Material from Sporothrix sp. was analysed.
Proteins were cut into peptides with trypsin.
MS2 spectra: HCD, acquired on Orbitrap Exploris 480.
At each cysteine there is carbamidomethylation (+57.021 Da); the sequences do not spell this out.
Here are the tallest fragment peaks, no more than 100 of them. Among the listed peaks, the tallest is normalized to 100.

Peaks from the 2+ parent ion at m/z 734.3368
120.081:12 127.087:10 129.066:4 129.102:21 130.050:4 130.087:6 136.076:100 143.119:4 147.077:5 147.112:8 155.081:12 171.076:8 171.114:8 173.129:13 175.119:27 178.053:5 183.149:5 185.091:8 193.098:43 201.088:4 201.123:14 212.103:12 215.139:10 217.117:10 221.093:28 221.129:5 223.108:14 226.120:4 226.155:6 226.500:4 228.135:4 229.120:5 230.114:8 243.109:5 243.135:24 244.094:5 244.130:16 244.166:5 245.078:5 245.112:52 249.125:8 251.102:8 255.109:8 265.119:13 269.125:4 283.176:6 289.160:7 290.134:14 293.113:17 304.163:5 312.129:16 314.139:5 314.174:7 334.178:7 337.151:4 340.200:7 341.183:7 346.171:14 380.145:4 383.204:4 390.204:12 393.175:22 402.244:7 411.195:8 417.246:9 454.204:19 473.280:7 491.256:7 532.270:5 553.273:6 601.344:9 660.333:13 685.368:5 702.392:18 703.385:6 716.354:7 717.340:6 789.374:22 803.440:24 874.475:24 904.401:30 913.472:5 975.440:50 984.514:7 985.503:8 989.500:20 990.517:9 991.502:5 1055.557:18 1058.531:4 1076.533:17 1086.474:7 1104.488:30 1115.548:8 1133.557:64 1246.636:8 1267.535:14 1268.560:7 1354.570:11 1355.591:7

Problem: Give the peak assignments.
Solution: 175.119 is y1 +R, 304.163 is y2 +E, 417.246 is y3 +L, 532.270 is y4 +D, 660.333 is y5 +Q, 789.374 is y6 +E, 904.401 is y7 +N(deam), 975.440 is y8 +A, 1104.488 is y9 +E, 1267.535 is y10 +Y, 1354.570 is y11 +S, 201.123 is b2 +LS, 1086.474 is y9-H2O, 173.129 is a2, 380.145 is int(SYE), 136.076 is Imm-Y

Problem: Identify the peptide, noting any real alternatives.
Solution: LSYEAN(deam)EQDLER
Match probability: 99%

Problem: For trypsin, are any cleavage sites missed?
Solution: The peptide contains none.

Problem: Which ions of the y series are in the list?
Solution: y1, y2, y3, y4, y5, y6, y7, y8, y9, y10 and y11.

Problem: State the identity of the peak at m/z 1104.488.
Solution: Ion: y9. m/z: 1104.488. Corresponds to the last 9 residues (EANEQDLER), charge 1+.

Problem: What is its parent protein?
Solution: RRM domain-containing protein (SEUCBS140593_005453, A0ABP0BXF5, Sporothrix eucalyptigena), residues 109 to 120; the same sequence is also encoded elsewhere (other genes: 2).